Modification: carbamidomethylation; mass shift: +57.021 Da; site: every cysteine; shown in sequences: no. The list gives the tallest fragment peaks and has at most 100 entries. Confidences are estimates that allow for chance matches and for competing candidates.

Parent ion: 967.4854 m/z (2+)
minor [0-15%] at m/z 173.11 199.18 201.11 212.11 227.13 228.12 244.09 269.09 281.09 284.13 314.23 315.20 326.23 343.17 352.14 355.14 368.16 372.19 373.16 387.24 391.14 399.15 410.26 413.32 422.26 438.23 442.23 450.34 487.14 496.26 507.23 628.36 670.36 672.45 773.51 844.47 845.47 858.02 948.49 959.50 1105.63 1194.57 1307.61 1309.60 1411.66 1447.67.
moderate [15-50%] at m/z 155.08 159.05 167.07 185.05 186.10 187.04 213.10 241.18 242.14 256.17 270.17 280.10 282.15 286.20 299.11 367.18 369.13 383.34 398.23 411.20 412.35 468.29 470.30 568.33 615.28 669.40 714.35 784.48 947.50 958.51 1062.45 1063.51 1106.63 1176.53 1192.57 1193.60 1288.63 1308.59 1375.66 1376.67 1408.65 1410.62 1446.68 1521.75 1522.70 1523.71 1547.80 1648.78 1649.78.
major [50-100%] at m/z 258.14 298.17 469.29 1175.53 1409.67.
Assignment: WVTTASLLDYDTVAGADK[+8.0142] 99%
Monoisotopic mass: 1932.9560 Da; Error: +0.1 ppm; Share of listed intensity explained: 39%; Bond coverage: 15 of 17; Organism: Homo sapiens; Measured neutral mass: 1932.956 Da; Residues the ladder does not order: W1-V2, G15-A16
Peaks accounted for: a2+ 258.14, y11+ 1175.53, y5+ 469.29, y10+ 1062.45, y13+ 1375.66, y4+ 398.23, b2+ 286.20, y13+ iso1 1376.67, y9+ 947.50, y7+ 669.40, y2+ 270.17, y11+ iso1 1176.53, y10+ iso1 1063.51, y12+ 1288.63, y16+ 1648.78, y8+ 784.48, y15+ 1547.80, y16+ iso1 1649.78, b3-H2O+ 369.13, y14+ 1446.68, y6+ 568.33, y1+ 155.08, p-H2O++ 958.51, b3+ 387.24, y9+ iso1 948.49, y4+ iso1 399.15, a8+ 844.47, b6-H2O+ 628.36, y14+ iso1 1447.67, y7+ iso1 670.36

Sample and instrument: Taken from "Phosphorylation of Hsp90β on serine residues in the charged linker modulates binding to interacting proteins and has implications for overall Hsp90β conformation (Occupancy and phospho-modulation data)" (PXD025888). Species: Homo sapiens. Source instrument: Orbitrap Fusion. Fragments were measured at unit resolution, so match them within 0.5 m/z.